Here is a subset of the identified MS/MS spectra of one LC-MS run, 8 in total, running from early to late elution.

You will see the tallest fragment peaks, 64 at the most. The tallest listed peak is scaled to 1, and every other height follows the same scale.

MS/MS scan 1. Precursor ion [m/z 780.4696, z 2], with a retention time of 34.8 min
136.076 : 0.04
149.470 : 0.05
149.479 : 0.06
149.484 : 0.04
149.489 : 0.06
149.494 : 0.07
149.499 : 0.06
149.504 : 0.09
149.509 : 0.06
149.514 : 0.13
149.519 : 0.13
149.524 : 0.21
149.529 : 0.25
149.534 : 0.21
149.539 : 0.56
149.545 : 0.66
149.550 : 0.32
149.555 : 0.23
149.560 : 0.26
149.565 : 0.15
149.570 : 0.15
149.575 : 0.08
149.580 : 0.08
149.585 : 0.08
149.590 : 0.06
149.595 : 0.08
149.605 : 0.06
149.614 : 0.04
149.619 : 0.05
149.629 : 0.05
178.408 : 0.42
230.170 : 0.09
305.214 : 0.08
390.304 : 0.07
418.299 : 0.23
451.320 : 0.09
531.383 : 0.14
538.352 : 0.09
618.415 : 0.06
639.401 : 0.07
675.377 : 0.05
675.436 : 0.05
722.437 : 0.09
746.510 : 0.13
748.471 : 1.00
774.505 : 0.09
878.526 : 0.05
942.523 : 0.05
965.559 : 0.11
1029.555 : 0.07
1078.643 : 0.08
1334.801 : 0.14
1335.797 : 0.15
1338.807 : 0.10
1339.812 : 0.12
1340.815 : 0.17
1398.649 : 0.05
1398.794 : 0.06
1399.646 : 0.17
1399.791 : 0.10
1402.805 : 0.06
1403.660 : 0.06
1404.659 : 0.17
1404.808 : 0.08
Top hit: [TMTpro]-LISGVM[Oxidation]TSK[TMTpro] [0.90]
Peaks accounted for:
whole tag	305.214
a1	390.304
b1	418.299
y1	451.320
b2	531.383
y2	538.352
b3	618.415
y3	639.401
b4	675.436
y4-CH4SO	722.437
a5	746.510
p-CH4SO^2+	748.471
b5	774.505
y6-CH4SO	878.526
y6	942.523
y7-CH4SO	965.559
y7	1029.555
y8-CH4SO	1078.643

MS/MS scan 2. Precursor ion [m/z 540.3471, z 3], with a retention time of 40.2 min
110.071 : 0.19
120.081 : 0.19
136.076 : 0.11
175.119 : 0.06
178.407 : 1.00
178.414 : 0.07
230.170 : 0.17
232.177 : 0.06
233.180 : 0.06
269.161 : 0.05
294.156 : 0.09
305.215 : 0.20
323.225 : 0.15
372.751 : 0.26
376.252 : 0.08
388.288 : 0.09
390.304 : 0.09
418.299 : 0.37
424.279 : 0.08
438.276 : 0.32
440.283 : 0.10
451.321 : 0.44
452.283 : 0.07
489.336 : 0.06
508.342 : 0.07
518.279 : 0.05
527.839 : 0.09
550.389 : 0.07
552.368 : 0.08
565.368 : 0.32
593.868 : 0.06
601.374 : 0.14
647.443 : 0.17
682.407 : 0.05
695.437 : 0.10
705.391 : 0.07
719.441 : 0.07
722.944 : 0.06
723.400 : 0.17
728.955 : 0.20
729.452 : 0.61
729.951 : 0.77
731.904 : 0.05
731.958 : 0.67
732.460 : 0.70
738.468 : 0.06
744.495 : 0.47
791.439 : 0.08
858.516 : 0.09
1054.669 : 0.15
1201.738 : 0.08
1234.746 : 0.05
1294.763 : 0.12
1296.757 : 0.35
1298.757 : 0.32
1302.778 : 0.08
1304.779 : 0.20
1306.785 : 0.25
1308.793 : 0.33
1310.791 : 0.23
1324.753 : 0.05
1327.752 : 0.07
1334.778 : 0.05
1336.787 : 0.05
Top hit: [TMTpro]-LFPGRPPVK[TMTpro] [0.99]
Peaks accounted for:
imm(F)	120.081
whole tag	305.215
y4^2+	372.751
a1	390.304
b1	418.299
b5^2+	438.276
y1	451.321
y7^2+	527.839
y2	550.389
b2	565.368
y8^2+	601.374
y3	647.443
b4	719.441
y4	744.495
b5-NH3	858.516
y7	1054.669
y8	1201.738

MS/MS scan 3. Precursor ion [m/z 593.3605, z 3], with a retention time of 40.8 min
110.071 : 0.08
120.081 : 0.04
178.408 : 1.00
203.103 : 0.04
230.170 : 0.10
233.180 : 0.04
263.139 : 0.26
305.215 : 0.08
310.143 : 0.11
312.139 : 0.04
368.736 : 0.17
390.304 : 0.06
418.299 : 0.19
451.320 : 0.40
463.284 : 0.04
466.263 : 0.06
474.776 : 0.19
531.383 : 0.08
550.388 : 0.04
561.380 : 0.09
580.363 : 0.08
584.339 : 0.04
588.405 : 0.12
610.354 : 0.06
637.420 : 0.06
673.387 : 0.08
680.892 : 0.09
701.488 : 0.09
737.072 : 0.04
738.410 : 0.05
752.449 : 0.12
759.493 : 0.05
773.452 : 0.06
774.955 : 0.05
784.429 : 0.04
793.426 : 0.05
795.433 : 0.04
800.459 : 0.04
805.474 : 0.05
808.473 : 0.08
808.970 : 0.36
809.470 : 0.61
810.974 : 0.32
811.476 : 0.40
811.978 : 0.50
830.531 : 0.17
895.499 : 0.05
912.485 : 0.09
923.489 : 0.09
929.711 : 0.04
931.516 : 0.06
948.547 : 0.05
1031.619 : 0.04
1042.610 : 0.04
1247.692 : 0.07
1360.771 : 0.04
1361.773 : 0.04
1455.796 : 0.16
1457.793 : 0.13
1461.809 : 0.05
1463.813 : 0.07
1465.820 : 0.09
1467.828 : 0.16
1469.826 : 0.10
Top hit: [TMTpro]-ILLGEGPTNQK[TMTpro] [0.95]
Peaks accounted for:
whole tag	305.215
a1	390.304
b1	418.299
y1	451.320
y6-NH3^2+	466.263
y6^2+	474.776
b2	531.383
y10^2+	680.892
b4	701.488
b5	830.531
y6-NH3	931.516
y6	948.547
y9	1247.692
y10	1360.771
y10 iso1	1361.773

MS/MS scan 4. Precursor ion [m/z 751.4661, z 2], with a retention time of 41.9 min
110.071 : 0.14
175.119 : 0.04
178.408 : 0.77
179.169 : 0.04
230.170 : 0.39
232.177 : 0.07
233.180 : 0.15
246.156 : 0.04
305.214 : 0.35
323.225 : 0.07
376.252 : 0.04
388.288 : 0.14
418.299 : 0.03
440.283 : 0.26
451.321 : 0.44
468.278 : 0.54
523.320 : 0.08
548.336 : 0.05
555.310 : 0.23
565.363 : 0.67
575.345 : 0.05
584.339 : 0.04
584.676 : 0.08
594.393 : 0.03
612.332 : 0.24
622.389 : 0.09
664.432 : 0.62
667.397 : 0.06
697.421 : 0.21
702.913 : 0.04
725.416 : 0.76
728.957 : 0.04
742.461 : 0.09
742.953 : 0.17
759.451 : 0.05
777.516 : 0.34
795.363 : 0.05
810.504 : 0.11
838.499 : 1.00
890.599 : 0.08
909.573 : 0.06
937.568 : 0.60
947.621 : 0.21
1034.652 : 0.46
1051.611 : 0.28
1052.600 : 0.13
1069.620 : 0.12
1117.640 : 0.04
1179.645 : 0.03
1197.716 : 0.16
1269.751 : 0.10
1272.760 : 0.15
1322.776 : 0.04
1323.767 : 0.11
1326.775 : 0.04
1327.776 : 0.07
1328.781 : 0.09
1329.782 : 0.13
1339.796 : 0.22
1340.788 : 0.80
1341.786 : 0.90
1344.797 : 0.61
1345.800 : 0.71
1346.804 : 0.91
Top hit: [TMTpro]-YSGLIVNK[TMTpro] [0.99]
Peaks accounted for:
whole tag	305.214
a1	440.283
y1	451.321
b1	468.278
y2-NH3	548.336
b2	555.310
y2	565.363
a3	584.339
b3	612.332
y3	664.432
a4	697.421
b4	725.416
p-H2O^2+	742.461
p-NH3^2+	742.953
y4	777.516
a5	810.504
b5	838.499
y5	890.599
a6	909.573
b6	937.568
y6	947.621
y7	1034.652
b7	1051.611

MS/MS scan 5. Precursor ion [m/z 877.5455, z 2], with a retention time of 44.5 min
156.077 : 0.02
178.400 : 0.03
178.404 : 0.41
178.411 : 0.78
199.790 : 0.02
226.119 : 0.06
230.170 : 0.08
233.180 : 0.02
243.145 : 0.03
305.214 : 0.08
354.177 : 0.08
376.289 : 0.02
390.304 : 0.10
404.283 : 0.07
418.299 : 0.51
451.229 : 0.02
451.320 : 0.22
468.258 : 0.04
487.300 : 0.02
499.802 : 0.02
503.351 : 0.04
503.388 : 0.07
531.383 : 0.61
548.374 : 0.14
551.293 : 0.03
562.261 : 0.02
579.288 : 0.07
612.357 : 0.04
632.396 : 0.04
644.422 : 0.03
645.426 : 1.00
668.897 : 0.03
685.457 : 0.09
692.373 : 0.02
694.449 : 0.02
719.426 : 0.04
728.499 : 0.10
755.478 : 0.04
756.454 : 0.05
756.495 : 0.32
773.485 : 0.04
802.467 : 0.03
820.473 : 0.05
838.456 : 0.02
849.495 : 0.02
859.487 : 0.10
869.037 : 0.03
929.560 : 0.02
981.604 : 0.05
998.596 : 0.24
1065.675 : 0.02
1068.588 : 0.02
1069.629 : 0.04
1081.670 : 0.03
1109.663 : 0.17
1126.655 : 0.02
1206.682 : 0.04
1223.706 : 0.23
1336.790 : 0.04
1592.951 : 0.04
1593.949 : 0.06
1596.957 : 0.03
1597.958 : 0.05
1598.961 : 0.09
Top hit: [TMTpro]-LLPGAPQQPPK[TMTpro] [0.99]
Peaks accounted for:
PQ internal	226.119
whole tag	305.214
PQQ internal	354.177
a1	390.304
b1	418.299
PQQP internal	451.229
y1	451.320
y6^2+	499.802
a2	503.388
b2	531.383
y2	548.374
PGAPQQ internal	579.288
y9^2+	612.357
y3	645.426
y10^2+	668.897
b4	685.457
a5	728.499
y4-H2O	755.478
y4-NH3	756.454
b5	756.495
y4	773.485
p-NH3^2+	869.037
b7	981.604
y6	998.596
y7	1069.629
a8	1081.670
b8	1109.663
y8	1126.655
y9-NH3	1206.682
y9	1223.706
y10	1336.790

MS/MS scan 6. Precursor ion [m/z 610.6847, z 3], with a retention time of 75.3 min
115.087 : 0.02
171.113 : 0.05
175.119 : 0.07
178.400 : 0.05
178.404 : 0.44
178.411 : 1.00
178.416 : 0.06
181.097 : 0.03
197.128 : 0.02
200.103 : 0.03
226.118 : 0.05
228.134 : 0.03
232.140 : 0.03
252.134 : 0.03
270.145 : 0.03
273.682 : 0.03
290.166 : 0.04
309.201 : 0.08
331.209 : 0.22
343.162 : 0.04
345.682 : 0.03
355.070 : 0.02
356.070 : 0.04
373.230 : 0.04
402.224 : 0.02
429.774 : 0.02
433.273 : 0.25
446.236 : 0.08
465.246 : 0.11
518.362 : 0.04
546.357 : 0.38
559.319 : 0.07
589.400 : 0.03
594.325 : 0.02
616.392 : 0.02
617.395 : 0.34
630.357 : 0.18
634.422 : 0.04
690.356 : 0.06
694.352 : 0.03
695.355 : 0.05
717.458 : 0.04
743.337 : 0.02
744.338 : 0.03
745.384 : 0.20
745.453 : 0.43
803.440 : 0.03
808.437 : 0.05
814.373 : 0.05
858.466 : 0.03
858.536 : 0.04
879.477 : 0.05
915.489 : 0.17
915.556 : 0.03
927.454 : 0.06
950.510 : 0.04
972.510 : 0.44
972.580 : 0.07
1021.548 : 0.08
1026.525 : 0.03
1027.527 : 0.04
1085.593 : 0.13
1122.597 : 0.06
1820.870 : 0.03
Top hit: [TMTpro]-QLAQLGGLDALDVGR [0.99]
Peaks accounted for:
LG internal	171.113
y1	175.119
AQ internal	200.103
LGG internal	228.134
y2	232.140
y3	331.209
GGLD internal	343.162
b1	433.273
y4	446.236
a2	518.362
b2	546.357
y5	559.319
a3	589.400
b3	617.395
y6	630.357
a4	717.458
y7	745.384
b4	745.453
y8	858.466
b5	858.536
y9	915.489
b6	915.556
y10	972.510
b7	972.580
y11	1085.593

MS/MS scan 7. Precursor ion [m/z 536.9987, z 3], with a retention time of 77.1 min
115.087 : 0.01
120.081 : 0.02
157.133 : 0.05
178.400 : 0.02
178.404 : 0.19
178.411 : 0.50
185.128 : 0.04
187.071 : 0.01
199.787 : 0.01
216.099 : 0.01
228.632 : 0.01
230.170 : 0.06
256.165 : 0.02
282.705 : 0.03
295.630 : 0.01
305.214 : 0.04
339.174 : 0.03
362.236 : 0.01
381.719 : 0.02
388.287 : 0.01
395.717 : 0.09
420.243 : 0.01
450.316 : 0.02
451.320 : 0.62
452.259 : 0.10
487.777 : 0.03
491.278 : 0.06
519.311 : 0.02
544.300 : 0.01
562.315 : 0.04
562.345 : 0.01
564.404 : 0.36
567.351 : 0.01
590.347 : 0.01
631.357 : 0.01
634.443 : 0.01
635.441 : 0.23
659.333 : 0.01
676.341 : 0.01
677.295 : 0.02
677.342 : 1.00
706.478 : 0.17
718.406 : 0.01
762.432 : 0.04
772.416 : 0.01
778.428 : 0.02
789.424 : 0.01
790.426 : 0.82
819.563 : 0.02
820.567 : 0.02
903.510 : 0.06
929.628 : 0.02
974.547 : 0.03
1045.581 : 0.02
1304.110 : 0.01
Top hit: [TMTpro]-GEADILAALK[TMTpro] [0.99]
Peaks accounted for:
LA-CO internal	157.133
LA internal	185.128
AD internal	187.071
LAA internal	256.165
y2^2+	282.705
whole tag	305.214
b1	362.236
y1	451.320
b2	491.278
b3-H2O	544.300
b3	562.315
y2	564.404
y3	635.441
b4-H2O	659.333
b4	677.342
y4	706.478
a5	762.432
b5-H2O	772.416
b5	790.426
y5	819.563
b6	903.510
b7	974.547
b8	1045.581

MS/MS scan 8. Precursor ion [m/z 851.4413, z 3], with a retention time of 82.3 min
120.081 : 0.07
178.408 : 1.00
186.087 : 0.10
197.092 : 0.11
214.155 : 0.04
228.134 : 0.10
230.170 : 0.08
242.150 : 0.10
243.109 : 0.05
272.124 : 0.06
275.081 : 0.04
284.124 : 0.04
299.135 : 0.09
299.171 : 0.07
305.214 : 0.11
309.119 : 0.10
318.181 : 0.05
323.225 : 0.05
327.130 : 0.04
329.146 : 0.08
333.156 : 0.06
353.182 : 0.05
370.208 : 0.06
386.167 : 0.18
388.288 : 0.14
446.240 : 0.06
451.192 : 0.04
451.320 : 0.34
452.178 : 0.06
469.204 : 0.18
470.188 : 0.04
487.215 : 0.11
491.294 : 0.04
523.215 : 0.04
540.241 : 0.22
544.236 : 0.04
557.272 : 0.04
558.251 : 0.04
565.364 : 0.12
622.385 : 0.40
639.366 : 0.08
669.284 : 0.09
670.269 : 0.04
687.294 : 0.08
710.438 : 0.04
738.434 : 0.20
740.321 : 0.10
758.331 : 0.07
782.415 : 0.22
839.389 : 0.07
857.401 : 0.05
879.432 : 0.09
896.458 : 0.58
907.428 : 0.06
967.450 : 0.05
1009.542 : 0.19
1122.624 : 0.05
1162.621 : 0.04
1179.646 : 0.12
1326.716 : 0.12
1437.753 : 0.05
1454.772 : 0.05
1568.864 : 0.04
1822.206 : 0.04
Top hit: [Acetyl]-TANGTAEAVQIQFGLINC[Carbamidomethyl]GNK[TMTpro] [0.99]
Peaks accounted for:
imm(F)	120.081
AN internal	186.087
b2-H2O	197.092
QI-CO internal	214.155
VQ internal	228.134
QI internal	242.150
ANG internal	243.109
AEA internal	272.124
NC[Carbamidomethyl] internal	275.081
AVQ internal	299.171
whole tag	305.214
FGL internal	318.181
b3	329.146
QFG internal	333.156
QIQ internal	370.208
b4	386.167
IQFG internal	446.240
y1	451.320
b5-H2O	469.204
b5-NH3	470.188
b5	487.215
b6-H2O	540.241
b6	558.251
y2	565.364
y3	622.385
b7-H2O	669.284
b7-NH3	670.269
b7	687.294
b8-H2O	740.321
b8	758.331
y4	782.415
b9-H2O	839.389
b9	857.401
y5-NH3	879.432
y5	896.458
b10-H2O	967.450
y6	1009.542
y7	1122.624
y8-NH3	1162.621
y8	1179.646
y9	1326.716
y10-NH3	1437.753
y10	1454.772

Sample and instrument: The specimen is from Homo sapiens. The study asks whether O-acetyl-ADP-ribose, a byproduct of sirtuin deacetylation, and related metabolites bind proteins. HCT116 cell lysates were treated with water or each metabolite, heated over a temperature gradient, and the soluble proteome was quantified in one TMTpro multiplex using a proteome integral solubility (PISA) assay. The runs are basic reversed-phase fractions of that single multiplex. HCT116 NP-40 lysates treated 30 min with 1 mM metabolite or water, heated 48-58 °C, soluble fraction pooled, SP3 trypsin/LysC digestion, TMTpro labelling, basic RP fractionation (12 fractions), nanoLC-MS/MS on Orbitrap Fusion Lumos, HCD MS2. Sample conditions: strain: HCT116; material: cell lysate; extract: soluble fraction after 48-58 °C heat gradient; multiplexed treatments: water control, O-acetyl-ADP-ribose, ADP-ribose, nicotinamide, NAD, AMP (1 mM each). Peptides were generated by digestion with trypsin. Instrument: Orbitrap Fusion Lumos, HCD.